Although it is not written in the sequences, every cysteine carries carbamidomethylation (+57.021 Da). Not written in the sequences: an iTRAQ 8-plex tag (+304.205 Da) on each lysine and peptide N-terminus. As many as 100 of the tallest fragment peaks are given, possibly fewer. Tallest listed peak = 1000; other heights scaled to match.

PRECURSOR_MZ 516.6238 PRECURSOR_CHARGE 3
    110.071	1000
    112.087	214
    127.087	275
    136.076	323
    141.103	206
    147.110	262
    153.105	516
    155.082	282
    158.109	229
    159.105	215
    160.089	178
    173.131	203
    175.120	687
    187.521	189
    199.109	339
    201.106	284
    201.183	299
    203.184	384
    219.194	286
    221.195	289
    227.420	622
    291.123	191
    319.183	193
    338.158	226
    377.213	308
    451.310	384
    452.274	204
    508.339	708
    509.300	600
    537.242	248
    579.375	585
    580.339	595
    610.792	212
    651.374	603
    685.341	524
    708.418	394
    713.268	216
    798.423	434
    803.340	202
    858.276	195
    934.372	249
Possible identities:
1) FGAAVLGNHTTR - very strong
Theoretical neutral mass: 1546.8523 Da
Precursor mass error: -1.7 ppm
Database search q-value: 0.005
Residues whose order the peaks leave open: G7-H9
Fragment ions: {"y1": 175.12, "y3": 377.21, "y6": 685.34, "y7": 798.42, "b1": 452.27, "b2": 509.30, "b3": 580.34, "b4": 651.37, "immonium H": 110.07, "immonium R-NH3": 112.09}

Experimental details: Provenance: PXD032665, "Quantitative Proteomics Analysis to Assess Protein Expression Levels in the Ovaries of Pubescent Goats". Sample: Capra hircus. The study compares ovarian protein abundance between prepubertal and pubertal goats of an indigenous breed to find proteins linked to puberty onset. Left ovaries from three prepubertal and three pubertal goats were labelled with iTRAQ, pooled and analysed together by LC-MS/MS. Sample details: strain: Anhui white goat; material: ovary; itraq mix: prepubertal and pubertal ovaries. The peptides come from proteins digested with trypsin. The spectra were recorded on Q Exactive HF.